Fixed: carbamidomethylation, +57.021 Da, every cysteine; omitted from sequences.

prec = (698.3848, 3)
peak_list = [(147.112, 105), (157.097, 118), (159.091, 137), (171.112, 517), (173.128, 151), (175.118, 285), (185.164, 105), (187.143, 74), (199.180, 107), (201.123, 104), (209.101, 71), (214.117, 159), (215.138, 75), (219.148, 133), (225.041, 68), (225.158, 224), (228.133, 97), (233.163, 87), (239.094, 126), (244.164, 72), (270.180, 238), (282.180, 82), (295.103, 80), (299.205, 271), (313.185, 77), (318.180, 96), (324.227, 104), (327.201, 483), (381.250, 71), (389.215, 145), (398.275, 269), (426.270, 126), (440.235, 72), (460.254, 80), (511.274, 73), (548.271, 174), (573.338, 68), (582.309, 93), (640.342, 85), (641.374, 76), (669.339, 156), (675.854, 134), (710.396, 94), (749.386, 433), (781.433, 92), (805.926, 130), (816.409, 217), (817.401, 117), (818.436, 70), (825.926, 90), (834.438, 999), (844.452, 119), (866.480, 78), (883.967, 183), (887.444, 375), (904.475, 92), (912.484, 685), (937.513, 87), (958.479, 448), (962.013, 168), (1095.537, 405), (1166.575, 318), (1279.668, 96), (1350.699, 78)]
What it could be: {"GLVGVGLFALAHAAFSAAQHR": "near certain"}
Modifications: none | Cleavages seen: 18 of 20 | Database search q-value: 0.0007 | Protein match: ER membrane protein complex subunit 5 (Mmgt1, Q8K273) | Protein positions: 8-28 | Protein's organism: Mus musculus | Residues whose order the peaks leave open: G1-L2, Q19-H20
Identified fragments: y16²⁺ 834.438 | y18²⁺ 912.484 | b2 171.112 | b4 327.201 | y9 958.479 | y14²⁺ 749.386 | y10 1095.537 | y8 887.444 | y11 1166.575 | y1 175.118 | a4 299.205 | a5 398.275 | b3 270.180 | y7 816.409 | y17²⁺ 883.967 | y10²⁺ 548.271 | y19²⁺ 962.013 | internal-GVG 214.117 | y6 669.339 | internal-GLFA 389.215 | y13²⁺ 675.854 | y15²⁺ 805.926 | b5 426.270 | internal-VG 157.097 | y12 1279.668 | internal-GLF 318.180 | y5 582.309 | y16-NH3²⁺ 825.926 | y13 1350.699 | internal-VGVG 313.185 | y4 511.274 | y3 440.235 | internal-AH 209.101

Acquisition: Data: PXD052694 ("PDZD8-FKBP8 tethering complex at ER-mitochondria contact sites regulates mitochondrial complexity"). Derived from Mus musculus. Sample conditions: strain: Neuro2a; material: cells; genotype: Pdzd8-V5-TurboID knock-in; treatment: biotin; dose: 50 µM; time: 30 min; medium: DMEM complete; extract: streptavidin-enriched biotinylated peptides. Protein cleavage by trypsin. Spectrometer: Q Exactive.